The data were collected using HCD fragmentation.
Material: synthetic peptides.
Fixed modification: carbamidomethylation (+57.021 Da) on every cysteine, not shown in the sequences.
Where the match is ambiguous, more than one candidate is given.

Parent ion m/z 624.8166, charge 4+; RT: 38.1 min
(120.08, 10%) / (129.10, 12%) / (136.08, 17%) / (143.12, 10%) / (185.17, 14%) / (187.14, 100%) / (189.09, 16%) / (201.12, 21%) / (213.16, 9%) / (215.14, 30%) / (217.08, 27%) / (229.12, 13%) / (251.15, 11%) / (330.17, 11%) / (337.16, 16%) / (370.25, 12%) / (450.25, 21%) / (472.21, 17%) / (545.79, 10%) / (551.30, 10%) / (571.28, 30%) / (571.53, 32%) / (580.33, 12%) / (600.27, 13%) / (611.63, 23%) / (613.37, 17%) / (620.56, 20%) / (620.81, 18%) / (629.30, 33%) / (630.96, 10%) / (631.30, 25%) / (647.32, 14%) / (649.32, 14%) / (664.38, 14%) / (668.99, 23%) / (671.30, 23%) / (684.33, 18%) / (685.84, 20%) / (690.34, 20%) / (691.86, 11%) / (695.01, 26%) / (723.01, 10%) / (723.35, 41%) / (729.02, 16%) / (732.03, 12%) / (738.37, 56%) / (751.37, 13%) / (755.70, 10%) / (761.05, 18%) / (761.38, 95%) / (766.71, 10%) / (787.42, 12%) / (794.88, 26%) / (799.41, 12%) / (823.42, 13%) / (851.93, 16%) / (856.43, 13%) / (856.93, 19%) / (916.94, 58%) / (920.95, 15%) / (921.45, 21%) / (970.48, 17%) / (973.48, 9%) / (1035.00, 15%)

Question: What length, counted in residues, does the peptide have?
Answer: Residues: 21.

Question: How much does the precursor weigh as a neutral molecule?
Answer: Using (m/z − 1.00728) × 4, the mass is 2495.237 Da.

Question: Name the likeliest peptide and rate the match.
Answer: TIAQHLPFSMLCKNALAQHCR (0.99)

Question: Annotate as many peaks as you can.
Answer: 120.08 immonium F; 187.14 a2; 215.14 b2; 251.15 internal HL; 337.16 internal AQH; 450.25 internal IAQH; 472.21 y3; 551.30 b5; 571.28 y19++++; 571.53 y19++++ isotope; 600.27 y4; 611.63 y15+++; 620.56 prec-NH3++++; 620.81 prec-NH3++++ isotope; 629.30 y10++; 649.32 y16+++; 664.38 b6; 671.30 y5; 685.84 y11++; 695.01 y17+++; 751.37 y12++; 761.38 y19+++; 794.88 y13++; 856.93 b15++; 916.94 y15++; 973.48 y16++